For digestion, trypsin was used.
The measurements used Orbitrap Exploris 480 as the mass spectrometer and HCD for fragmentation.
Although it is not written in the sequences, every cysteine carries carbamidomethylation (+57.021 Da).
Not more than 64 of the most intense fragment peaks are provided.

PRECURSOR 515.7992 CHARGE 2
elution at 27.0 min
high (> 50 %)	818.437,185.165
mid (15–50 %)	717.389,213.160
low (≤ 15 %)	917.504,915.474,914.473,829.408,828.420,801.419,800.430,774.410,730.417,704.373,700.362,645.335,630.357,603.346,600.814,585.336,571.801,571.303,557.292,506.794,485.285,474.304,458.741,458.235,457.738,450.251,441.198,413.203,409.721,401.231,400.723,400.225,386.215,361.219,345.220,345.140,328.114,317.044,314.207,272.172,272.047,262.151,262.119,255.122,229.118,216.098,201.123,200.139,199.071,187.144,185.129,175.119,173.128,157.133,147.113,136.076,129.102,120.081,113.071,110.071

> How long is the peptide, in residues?
9 amino acid residues.

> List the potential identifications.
{"LVTNELVSR": 0.99}

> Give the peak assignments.
y7 818.437; a2 185.165; b2 213.160; y6 717.389; y4 474.304; y5 603.346; y3 361.219; y8 917.504; y1 175.119; y2 262.151; internal TN 216.098; precursor-H2O²⁺ 506.794; internal VT 201.123; y7-H2O 800.430; internal TNE 345.140; y8-H2O²⁺ 450.251; b3 314.207; internal VT-CO 173.128; b5 557.292; y6-NH3 700.362; y7²⁺ 409.721; y5-H2O 585.336

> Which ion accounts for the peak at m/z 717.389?
The signal at m/z 717.389 is annotated y6: the last 6 residues (NELVSR), charge 1+.

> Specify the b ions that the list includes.
b2, b3 and b5.